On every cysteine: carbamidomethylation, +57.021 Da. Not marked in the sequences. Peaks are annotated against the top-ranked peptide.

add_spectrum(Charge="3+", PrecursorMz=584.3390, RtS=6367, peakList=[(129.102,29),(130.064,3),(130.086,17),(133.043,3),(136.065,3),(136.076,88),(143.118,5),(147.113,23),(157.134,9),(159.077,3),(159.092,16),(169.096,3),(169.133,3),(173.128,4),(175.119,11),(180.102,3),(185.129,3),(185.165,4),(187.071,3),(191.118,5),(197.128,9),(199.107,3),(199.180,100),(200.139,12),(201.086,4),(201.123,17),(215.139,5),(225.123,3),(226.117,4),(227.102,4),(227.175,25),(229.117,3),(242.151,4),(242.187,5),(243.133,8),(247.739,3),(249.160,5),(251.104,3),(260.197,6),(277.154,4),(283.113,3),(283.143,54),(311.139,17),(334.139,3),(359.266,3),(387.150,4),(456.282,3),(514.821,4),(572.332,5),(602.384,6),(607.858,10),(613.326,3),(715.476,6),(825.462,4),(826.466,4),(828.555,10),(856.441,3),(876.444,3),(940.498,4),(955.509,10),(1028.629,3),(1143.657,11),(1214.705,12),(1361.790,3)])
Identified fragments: y(1) 147.113, y(2) 260.197, y(3) 359.266, y(5) 602.384, y(6) 715.476, y(7) 828.555, y(9) 1028.629, y(9)++ 514.821, y(10) 1143.657, y(10)++ 572.332, y(11) 1214.705, y(11)++ 607.858, y(12) 1361.790, b(2) 227.175, y(1)-H2O 129.102, y(1)-NH3 130.086, y(2)-H2O 242.187, y(4)-H2O 456.282, a(2) 199.180, internal AD-CO 159.077, internal AD 187.071, internal AE 201.086, internal EL-CO 215.139, internal EL-H2O 225.123, internal EL 243.133, internal IY-CO 249.160, internal IY 277.154, internal YF-CO 283.143, internal YF 311.139, internal FAD 334.139, internal ADAE 387.150, Imm-Y 136.076
Matches:
#1 IIYFADAELLKDVLK	very high, 99%
Mods: none
Formula: C84H135N17O23
Theoretical neutral mass: 1749.9917 Da
Mass error: +2.0 ppm
Explained intensity: 74%
From protein: E3 ubiquitin-protein ligase TRIP12 (TRIP12, Q14669)
Residues: 865-879
Measured neutral mass: 1749.995 Da

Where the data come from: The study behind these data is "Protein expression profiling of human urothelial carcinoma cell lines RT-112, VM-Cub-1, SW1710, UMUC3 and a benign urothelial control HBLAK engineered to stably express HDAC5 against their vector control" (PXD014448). Origin (species): Homo sapiens. Sample details: strain: SW1710; material: cultured cells; genotype: empty vector control; health: urothelial carcinoma; medium: DMEM GlutaMAX with 10% fetal calf serum. The protease used was trypsin. The peptide ions were fragmented by HCD; the mass spectrometer was Q Exactive.